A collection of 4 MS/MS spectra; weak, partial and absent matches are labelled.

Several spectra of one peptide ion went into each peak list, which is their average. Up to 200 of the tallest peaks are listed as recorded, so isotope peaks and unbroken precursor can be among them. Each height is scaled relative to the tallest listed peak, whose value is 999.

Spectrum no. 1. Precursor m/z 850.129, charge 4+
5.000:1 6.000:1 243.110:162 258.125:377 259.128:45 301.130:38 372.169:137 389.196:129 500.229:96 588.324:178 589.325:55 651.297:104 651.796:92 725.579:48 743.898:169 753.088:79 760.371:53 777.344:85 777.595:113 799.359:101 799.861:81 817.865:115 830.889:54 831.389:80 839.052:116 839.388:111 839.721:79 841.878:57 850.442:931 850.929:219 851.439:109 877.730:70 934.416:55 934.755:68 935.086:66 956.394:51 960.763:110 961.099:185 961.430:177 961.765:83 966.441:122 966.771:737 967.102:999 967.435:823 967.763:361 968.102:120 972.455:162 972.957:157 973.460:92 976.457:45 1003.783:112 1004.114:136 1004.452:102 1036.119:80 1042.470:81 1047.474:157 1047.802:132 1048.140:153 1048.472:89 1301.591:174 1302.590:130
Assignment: AWNQPGNN(deam)GQDRDPWGSSKPGGNSEGN(deam)GNKGGR - fair, 75% / AWNQPGN(deam)NGQDRDPWGSSKPGGNSEGN(deam)GNKGGR - speculative, 15%
Same sequence; the site is what is uncertain.
Protein's organism: Escherichia coli
Ions assigned, taking the likeliest candidate: {"967.102": "y29^3 isotope", "967.435": "y29^3 2nd isotope", "966.771": "y29^3", "258.125": "b2", "967.763": "y29^3 3rd isotope", "588.324": "y6", "1301.591": "y14", "972.455": "y20^2", "243.110": "int(NQ)", "1047.474": "y31^3", "972.957": "y20^2 isotope", "1048.140": "y31^3 2nd isotope", "372.169": "b3", "1047.802": "y31^3 isotope", "1302.590": "y14 isotope", "839.052": "y25^3", "839.388": "y25^3 isotope", "651.297": "y14^2", "500.229": "b4", "651.796": "y14^2 isotope", "973.460": "y20^2 2nd isotope", "1048.472": "y31^3 3rd isotope", "831.389": "y18^2 isotope", "839.721": "y25^3 2nd isotope", "934.755": "y28^3 isotope", "935.086": "y28^3 2nd isotope", "934.416": "y28^3", "589.325": "y6 isotope", "830.889": "y18^2", "760.371": "y8", "976.457": "y10", "259.128": "b2 isotope", "301.130": "int(WN)"}

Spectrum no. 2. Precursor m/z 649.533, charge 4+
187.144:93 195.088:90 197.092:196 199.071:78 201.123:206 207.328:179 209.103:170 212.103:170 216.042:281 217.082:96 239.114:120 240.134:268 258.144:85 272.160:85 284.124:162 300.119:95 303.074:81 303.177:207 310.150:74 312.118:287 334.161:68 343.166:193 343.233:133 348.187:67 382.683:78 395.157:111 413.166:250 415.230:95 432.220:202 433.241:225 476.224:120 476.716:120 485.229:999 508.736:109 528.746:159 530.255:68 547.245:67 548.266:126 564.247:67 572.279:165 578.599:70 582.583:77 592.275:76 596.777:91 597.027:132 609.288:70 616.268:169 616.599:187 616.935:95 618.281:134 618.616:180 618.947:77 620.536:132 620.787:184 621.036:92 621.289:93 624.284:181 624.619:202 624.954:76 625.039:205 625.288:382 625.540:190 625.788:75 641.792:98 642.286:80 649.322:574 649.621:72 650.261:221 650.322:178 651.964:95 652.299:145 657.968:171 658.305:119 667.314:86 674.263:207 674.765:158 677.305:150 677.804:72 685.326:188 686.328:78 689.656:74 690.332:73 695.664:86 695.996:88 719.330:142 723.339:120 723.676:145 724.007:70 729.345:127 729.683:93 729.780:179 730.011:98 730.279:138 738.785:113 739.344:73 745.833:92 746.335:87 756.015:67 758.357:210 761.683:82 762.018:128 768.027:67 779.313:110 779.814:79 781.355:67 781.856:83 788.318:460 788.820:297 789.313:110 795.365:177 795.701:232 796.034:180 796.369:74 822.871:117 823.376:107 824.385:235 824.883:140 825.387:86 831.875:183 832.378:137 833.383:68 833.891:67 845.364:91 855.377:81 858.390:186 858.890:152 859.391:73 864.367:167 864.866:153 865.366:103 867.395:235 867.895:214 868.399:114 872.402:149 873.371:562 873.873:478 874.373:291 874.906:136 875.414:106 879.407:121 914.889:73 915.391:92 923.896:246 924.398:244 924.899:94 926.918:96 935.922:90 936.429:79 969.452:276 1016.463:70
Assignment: (ac)-AT(ph)DTLTHATAHAHEHGHHDAGGTK - tentative, 55% / (ac)-ATDT(ph)LTHATAHAHEHGHHDAGGTK - speculative, 30% / (ac)-ATDTLT(ph)HATAHAHEHGHHDAGGTK - speculative, 10%
Same sequence; the site is what is uncertain.
Protein's organism: Escherichia coli
Ions assigned, taking the likeliest candidate: {"625.288": "precursor-H3PO4^4 isotope", "312.118": "b3-H3PO4", "413.166": "b4-H3PO4", "867.395": "y17^2", "433.241": "y5", "867.895": "y17^2 isotope", "625.039": "precursor-H3PO4^4", "624.619": "y18^3 isotope", "197.092": "b2-H3PO4", "343.166": "y7^2", "625.540": "precursor-H3PO4^4 2nd isotope", "685.326": "y7", "858.390": "y17-H2O^2", "831.875": "y16^2", "624.284": "y18^3", "657.968": "y19^3", "858.890": "y17-H2O^2 isotope", "677.305": "y13^2", "832.378": "y16^2 isotope", "729.345": "y21^3", "548.266": "y6", "879.407": "y9", "658.305": "y19^3 isotope", "822.871": "y16-H2O^2", "868.399": "y17^2 2nd isotope", "508.736": "y10^2", "823.376": "y16-H2O^2 isotope", "730.011": "y21^3 2nd isotope", "641.792": "y12^2", "926.918": "y18-H2O^2", "415.230": "y5-H2O", "729.683": "y21^3 isotope", "745.833": "y14^2", "935.922": "y18^2", "695.996": "y20^3 isotope", "746.335": "y14^2 isotope", "667.314": "y7-H2O", "695.664": "y20^3", "781.856": "y15^2 isotope", "642.286": "y12^2 isotope", "936.429": "y18^2 isotope", "382.683": "b7-H3PO4^2", "686.328": "y7 isotope", "624.954": "y18^3 2nd isotope", "625.788": "precursor-H3PO4^4 3rd isotope", "310.150": "int(THA)", "859.391": "y17-H2O^2 2nd isotope", "677.804": "y13^2 isotope", "578.599": "y17^3", "1016.463": "y10", "334.161": "y7-H2O^2", "530.255": "y6-H2O", "781.355": "y15^2", "564.247": "y11-H2O^2"}

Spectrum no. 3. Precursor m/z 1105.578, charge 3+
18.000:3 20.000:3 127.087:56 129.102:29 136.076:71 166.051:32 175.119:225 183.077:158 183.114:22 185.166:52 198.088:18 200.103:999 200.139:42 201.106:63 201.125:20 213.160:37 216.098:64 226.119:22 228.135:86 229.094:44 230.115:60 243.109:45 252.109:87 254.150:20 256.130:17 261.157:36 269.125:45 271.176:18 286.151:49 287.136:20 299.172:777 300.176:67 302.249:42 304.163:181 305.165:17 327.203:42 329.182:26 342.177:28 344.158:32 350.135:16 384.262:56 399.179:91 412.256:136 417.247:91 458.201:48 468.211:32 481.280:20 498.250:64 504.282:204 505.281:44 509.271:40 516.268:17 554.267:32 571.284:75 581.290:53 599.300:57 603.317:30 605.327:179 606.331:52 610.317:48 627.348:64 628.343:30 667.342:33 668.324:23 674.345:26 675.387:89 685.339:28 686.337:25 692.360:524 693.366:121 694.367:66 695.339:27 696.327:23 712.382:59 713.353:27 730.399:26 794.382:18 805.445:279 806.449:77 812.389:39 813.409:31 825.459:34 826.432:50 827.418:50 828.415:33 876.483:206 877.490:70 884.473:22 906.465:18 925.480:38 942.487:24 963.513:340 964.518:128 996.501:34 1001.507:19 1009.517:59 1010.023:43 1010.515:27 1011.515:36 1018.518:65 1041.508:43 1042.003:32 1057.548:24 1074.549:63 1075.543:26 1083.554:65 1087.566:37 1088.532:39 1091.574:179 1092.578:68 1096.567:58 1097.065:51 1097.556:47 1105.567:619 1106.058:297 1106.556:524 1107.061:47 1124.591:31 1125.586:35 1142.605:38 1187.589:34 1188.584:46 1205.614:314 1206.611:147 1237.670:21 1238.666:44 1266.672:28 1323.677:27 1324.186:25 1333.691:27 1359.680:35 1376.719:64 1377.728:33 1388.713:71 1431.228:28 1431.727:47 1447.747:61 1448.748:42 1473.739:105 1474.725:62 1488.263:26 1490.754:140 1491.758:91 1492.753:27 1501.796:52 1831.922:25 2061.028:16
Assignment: AQVINTN(deam)SLSLITQNNINK(ac)NQSALSTSIER - firm, 99%
Chemical formula: C138H236N42O52
Monoisotopic mass: 3313.7114 Da
Ions assigned: {"200.103": "b2", "299.172": "b3", "1105.567": "precursor^3", "692.360": "y6", "963.513": "y9", "1205.614": "y11", "805.445": "y7", "175.119": "y1", "876.483": "y8", "504.282": "y4", "304.163": "y2", "605.327": "y5", "1091.574": "y10", "183.077": "b2-NH3", "1206.611": "y11 isotope", "412.256": "b4", "964.518": "y9 isotope", "693.366": "y6 isotope", "417.247": "y3", "228.135": "int(QV)", "806.449": "y7 isotope", "877.490": "y8 isotope", "1092.578": "y10 isotope", "300.176": "b3 isotope", "694.367": "y6 2nd isotope", "216.098": "int(NT)", "627.348": "b6", "1074.549": "y10-NH3", "201.106": "b2 isotope", "230.115": "int(TQ)", "384.262": "a4", "185.166": "int(VI-CO)", "606.331": "y5 isotope", "286.151": "y2-H2O", "458.201": "int(TQNN)", "610.317": "b6-NH3", "1188.584": "y11-NH3", "243.109": "int(QN)", "1238.666": "b12-NH3", "505.281": "y4 isotope", "229.094": "int(NN)", "327.203": "int(VIN)", "200.139": "int(QV-CO)", "509.271": "b5-NH3", "1142.605": "b11", "213.160": "int(VI)", "1011.515": "b10-H2O", "1125.586": "b11-NH3", "344.158": "int(TQN)", "1124.591": "b11-H2O", "628.343": "b6 isotope", "603.317": "y11^2", "342.177": "int(NNI)", "674.345": "y6-H2O", "329.182": "int(INT)", "1075.543": "y10-NH3 isotope", "942.487": "b9", "183.114": "int(SL-H2O)", "201.125": "int(SL)", "287.136": "y2-NH3", "198.088": "int(NT-H2O)", "271.176": "a3", "305.165": "y2 isotope"}

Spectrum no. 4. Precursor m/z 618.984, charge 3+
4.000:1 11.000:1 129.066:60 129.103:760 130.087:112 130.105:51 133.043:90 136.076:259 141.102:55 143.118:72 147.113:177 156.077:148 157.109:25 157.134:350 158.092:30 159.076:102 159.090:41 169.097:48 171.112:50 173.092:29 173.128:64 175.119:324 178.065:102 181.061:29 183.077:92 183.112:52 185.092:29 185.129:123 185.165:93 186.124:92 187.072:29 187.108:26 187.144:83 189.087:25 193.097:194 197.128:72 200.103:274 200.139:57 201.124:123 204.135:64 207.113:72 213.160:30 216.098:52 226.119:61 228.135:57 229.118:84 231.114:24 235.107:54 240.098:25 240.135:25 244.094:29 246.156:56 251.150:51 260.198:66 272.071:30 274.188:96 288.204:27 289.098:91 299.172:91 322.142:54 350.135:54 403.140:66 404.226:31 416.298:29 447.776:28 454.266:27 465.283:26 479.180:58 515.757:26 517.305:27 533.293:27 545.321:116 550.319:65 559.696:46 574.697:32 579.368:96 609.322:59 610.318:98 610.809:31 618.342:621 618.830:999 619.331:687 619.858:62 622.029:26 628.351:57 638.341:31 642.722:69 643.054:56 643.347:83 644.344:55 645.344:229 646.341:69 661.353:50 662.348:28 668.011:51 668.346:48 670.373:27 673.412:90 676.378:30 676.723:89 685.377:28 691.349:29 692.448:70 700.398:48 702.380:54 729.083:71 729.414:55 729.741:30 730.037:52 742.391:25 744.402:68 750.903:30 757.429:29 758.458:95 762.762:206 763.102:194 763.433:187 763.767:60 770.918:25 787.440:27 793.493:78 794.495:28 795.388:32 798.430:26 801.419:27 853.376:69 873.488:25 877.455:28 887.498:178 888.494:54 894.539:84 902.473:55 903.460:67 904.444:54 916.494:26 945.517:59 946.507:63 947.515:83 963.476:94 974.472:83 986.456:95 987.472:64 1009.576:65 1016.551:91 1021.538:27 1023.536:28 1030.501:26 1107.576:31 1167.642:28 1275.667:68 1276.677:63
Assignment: C(cam)QNITAGTN(deam)TTLYLKR - firm, 98%
Chemical formula: C78H131N23O27S
Monoisotopic mass: 1853.9305 Da
Protein's organism: Escherichia coli
Ions assigned: {"175.119": "y1", "136.076": "Y immonium", "579.368": "y4", "289.098": "b2", "133.043": "a1", "894.539": "y7", "793.493": "y6", "692.448": "y5", "403.140": "b3", "1009.576": "y8", "200.139": "y3-NH3^2", "661.353": "y12-H2O^2", "158.092": "y1-NH3", "272.071": "b2-NH3", "416.298": "y3", "1167.642": "y10", "447.776": "y7^2", "794.495": "y6 isotope", "670.373": "y12^2", "157.109": "y1-H2O"}

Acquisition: The sample derives from Escherichia coli. Fragmented by HCD.